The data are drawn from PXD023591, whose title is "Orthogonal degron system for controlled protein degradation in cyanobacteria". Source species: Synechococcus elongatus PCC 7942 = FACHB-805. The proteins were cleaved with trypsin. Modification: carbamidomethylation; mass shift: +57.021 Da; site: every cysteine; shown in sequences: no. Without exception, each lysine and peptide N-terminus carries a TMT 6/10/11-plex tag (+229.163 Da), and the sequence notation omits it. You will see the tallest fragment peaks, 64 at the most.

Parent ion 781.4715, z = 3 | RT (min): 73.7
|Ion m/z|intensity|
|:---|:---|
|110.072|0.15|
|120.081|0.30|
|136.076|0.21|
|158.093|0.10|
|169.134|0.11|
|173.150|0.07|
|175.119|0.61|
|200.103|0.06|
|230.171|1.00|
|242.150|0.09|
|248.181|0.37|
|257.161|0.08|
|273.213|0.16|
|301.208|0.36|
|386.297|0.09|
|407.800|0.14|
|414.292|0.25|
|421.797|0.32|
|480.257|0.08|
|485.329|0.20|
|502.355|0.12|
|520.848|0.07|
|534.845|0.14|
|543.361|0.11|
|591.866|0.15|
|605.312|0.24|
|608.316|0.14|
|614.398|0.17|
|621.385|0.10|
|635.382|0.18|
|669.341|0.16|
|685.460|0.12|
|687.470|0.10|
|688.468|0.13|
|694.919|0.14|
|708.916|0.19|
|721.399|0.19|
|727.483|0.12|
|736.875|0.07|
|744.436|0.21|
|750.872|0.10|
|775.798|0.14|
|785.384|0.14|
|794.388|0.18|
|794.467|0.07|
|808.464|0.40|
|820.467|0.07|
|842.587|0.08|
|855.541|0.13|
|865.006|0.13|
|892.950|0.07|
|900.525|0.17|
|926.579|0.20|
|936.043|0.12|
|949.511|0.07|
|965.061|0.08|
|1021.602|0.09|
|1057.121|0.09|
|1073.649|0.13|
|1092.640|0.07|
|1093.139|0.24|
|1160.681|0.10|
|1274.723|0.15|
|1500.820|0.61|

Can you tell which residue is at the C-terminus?
R = arginine.

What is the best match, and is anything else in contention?
* AIAKPENSFAQLAAVVVR	confident

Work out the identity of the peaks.
230.171 cleaved tag
1500.820 y14
175.119 y1
808.464 b11 2+
301.208 b1
421.797 b4 2+
120.081 imm. F
414.292 b2
744.436 b10 2+
485.329 b3
926.579 y9
708.916 b9 2+
635.382 b8 2+
614.398 y6
900.525 b13 2+
273.213 a1
591.866 b7 2+
1274.723 y12
775.798 prec-NH3 3+
534.845 b6 2+
1073.649 y10
865.006 b12 2+
855.541 y8
727.483 y7
936.043 b14 2+
543.361 y5
1160.681 y11
158.093 y1-NH3
242.150 internal QL
386.297 a2
1021.602 y17 2+
965.061 y16 2+
257.161 y2-NH3
842.587 b4
200.103 internal AQ

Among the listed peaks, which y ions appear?
y1, y5, y6, y7, y8, y9, y10, y11, y12, y14, y16 and y17.

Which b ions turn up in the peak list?
b1, b2, b3, b4, b6, b7, b8, b9, b10, b11, b12, b13 and b14.